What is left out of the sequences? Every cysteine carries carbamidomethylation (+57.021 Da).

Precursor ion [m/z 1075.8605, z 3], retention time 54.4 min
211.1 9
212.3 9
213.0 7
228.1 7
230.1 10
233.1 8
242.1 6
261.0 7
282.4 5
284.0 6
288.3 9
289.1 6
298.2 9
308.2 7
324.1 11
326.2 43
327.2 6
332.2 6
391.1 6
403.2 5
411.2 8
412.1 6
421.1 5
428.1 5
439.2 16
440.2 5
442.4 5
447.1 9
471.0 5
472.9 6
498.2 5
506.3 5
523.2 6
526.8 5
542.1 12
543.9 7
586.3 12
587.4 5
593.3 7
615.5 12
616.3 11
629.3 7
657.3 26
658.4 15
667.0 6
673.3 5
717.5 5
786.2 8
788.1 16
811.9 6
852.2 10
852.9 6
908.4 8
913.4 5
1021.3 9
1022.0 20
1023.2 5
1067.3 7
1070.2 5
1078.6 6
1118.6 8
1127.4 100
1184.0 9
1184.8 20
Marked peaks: 673.3 is y14(2+) | 786.2 is y16(2+) +PE | 852.2 is y17(2+) +M | 908.4 is y18(2+) +I | 1022.0 is y20(2+) +PE | 1078.6 is y21(2+) +N | 1127.4 is y22(2+) +P | 1184.0 is y23(2+) +N | 326.2 is b3 +DPI | 439.2 is b4 +I | 586.3 is b5 +F | 657.3 is b6 +A | 308.2 is b3-H2O | 298.2 is a3 | 440.2 is b4 iso1 | 587.4 is b5 iso1 | 658.4 is b6 iso1
Candidate sequences:
* DPIIFAMANPNPEIMPEDAREAGASVVGTGR: confident
Theoretical neutral mass: 3224.5594 Da; Precursor error: +0.1 ppm; Share of listed intensity explained: 47%; Cleavages seen: 12 of 30; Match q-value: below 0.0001; Observed mass: 3224.560 Da; Order not shown by the fragments: D1-I3, M7-A8, P12-E13, P16-E17, D18-R31

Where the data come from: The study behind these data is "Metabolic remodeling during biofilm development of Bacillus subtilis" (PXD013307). Species of origin: Bacillus subtilis subsp. subtilis NCIB 3610 = ATCC 6051 = DSM 10. Recorded for this sample: strain: NCIB 3610; material: pellicle biofilm cells; time: 32 h. Enzymatic digestion was performed using trypsin. Fragmentation | HCD. Low-resolution MS/MS; allow 0.5 m/z on fragment masses.